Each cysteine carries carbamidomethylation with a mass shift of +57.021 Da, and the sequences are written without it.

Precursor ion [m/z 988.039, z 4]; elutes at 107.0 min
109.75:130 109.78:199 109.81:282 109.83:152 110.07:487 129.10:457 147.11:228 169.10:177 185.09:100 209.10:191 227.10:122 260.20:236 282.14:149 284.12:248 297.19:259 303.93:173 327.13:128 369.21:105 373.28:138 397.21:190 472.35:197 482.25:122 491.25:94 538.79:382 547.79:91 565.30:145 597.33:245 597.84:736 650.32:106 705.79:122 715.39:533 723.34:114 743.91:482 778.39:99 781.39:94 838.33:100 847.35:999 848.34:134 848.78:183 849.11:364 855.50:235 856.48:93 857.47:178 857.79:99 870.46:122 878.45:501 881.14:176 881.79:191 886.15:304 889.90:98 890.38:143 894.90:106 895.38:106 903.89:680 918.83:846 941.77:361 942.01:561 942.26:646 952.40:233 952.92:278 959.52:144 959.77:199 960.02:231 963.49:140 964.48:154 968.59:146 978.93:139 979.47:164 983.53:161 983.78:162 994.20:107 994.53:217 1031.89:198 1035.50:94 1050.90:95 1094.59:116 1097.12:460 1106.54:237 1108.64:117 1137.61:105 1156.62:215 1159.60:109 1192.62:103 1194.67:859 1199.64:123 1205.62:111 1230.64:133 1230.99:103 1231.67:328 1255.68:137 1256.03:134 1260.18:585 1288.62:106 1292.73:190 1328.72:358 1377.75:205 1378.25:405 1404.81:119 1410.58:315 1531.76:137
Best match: AAPAK(carb)GENLSLVVHGPGDIRLENYPIPELGPNDVLLK (confidence 35%)
Measured neutral mass: 3948.127 Da
Peak assignments:
- 110.07: imm H
- 129.10: y1-H2O
- 147.11: y1
- 260.20: y2
- 327.13: internal PND
- 373.28: y3
- 397.21: internal PELG
- 472.35: y4
- 597.84: y11++
- 650.32: b7-H2O
- 849.11: b24+++
- 855.50: y8
- 878.45: b9-NH3
- 886.15: y24+++
- 964.48: b10-H2O
- 968.59: y9
- 983.53: parent-H2O++++
- 983.78: parent-NH3++++
- 994.53: b28+++
- 1094.59: y30+++
- 1097.12: y19++
- 1137.61: y31+++
- 1156.62: y32+++
- 1194.67: y11
- 1230.64: b35+++
- 1231.67: y22++
- 1260.18: y23++
- 1328.72: y24++
- 1378.25: b26++
- 1404.81: y13

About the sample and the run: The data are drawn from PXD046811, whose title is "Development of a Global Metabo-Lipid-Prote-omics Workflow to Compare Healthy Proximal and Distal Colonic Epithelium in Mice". Source species: Mus musculus. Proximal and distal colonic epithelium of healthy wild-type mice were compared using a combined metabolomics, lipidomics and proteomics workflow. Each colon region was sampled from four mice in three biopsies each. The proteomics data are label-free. Recorded for this sample: genotype: wild type; health: healthy. Digestion of the proteins employed trypsin. The instrument in this experiment was Q Exactive HF-X; ions were fragmented by HCD.